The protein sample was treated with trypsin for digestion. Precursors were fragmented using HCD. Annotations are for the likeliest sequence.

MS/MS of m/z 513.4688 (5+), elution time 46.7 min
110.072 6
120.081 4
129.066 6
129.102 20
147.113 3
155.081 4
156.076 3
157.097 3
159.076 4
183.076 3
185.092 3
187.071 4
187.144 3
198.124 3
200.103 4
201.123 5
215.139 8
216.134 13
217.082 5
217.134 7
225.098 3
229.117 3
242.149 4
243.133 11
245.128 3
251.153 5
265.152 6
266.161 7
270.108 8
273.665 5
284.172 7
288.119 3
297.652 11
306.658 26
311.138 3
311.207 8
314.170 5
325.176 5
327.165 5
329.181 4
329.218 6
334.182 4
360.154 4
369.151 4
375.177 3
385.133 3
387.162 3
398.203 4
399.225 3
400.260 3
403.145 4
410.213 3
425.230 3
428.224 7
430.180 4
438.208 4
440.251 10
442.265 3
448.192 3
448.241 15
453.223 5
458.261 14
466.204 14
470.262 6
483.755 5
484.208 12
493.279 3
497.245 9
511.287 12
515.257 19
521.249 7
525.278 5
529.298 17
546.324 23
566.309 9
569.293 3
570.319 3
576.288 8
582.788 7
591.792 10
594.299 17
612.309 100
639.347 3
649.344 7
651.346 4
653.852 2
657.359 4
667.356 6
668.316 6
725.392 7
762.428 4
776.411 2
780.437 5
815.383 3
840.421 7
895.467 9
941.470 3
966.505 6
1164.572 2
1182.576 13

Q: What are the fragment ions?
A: y(1) +K at 147.11, y(2) +H at 284.17, y(4) +GS at 428.22, y(5) +S at 515.26, y(6) +P at 612.31, y(6)++ at 306.66, y(7) +I at 725.39, y(8) +D at 840.42, y(9) +T at 941.47, b(2) +SK at 216.13, b(3) +L at 329.22, b(4) +E at 458.26, b(5) +A at 529.30, b(5)++ at 265.15, b(6) +Q at 657.36, b(6)++ at 329.18, b(14)++ at 776.41, b(18)+++ at 651.35, y(1)-H2O at 129.10, y(2)-H2O at 266.16, y(4)-H2O at 410.21, y(5)-H2O at 497.25, y(6)-H2O at 594.30, y(6)-H2O++ at 297.65, b(2)-H2O at 198.12, b(3)-H2O at 311.21, b(4)-H2O at 440.25, b(5)-H2O at 511.29, b(6)-H2O at 639.35, int PS-CO at 157.10, int N(+0.98)A-CO at 159.08, int PS at 185.09, int N(+0.98)A at 187.07, int LT-CO at 187.14, int AQ at 200.10, int IN(+0.98)-CO at 201.12, int LT at 215.14, int TD at 217.08, int PF-CO at 217.13, int SH at 225.10, int IN(+0.98) at 229.12, int LE at 243.13, int PF at 245.13, int HL at 251.15, int N(+0.98)AT-H2O at 270.11, int N(+0.98)AT at 288.12, int LEA at 314.17, int SGSH at 369.15, int N(+0.98)ATD at 403.15, int KLEA at 442.27, int PFAH at 453.22, int PSGSH at 466.20, int PFAHL at 566.31, int PFAHLT at 667.36, Imm-H at 110.07, Imm-F at 120.08

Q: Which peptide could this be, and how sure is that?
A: SKLEAQPFAHLTIN(+0.98)ATDIPSGSHK - almost certain, 98%

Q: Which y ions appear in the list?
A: y1, y2, y4, y5, y6, y7, y8 and y9.